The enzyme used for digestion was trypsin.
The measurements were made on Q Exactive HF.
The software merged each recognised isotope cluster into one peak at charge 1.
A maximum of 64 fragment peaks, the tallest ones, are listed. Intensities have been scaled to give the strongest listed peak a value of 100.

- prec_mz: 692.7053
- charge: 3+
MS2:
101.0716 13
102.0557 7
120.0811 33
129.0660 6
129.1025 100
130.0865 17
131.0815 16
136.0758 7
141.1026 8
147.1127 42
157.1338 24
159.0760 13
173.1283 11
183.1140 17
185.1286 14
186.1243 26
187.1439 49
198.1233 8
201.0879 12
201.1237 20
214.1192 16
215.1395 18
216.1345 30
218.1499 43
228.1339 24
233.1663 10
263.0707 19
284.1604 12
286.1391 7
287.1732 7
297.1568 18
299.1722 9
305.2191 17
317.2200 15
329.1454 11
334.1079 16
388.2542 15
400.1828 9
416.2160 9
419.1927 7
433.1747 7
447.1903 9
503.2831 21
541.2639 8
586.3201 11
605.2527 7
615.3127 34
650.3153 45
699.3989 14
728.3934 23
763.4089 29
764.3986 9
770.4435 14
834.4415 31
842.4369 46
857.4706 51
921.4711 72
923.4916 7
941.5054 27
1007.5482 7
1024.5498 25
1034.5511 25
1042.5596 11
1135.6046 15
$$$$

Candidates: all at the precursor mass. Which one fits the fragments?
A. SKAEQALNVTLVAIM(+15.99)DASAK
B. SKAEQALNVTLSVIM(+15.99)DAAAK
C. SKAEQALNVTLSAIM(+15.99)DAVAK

The answer is C. The b and y ions that match come to 13 for A, 14 for B and 19 for C.

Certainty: firm
Labelled peaks:
Q immonium: 101.0716
E immonium: 102.0557
y1-H2O+: 129.1025
y1-NH3+: 130.0865
int(SA-CO): 131.0815
y1+: 147.1127
int(AL-CO): 157.1338
int(SA): 159.0760
int(AL): 185.1286
int(NV-CO): 186.1243
int(TL-CO): 187.1439
b2-H2O+: 198.1233
int(AE): 201.0879
y2-NH3+: 201.1237
int(NV): 214.1192
int(TL): 215.1395
b2+: 216.1345
y2+: 218.1499
int(LN): 228.1339
int(M(+15.99)D): 263.0707
int(DAV): 286.1391
b3+: 287.1732
int(ALN): 299.1722
y3+: 317.2200
int(AEQ): 329.1454
int(M(+15.99)DA): 334.1079
y4+: 388.2542
int(AEQA): 400.1828
b4+: 416.2160
int(M(+15.99)DAV): 433.1747
int(AIM(+15.99)D): 447.1903
y5+: 503.2831
y6-CH4SO+: 586.3201
b6+: 615.3127
y6+: 650.3153
b7+: 728.3934
y7+: 763.4089
y8-CH4SO+: 770.4435
y8+: 834.4415
b8+: 842.4369
y9-CH4SO+: 857.4706
y9+: 921.4711
b9-H2O+: 923.4916
b9+: 941.5054
b10-H2O+: 1024.5498
y10+: 1034.5511
b10+: 1042.5596
y11+: 1135.6046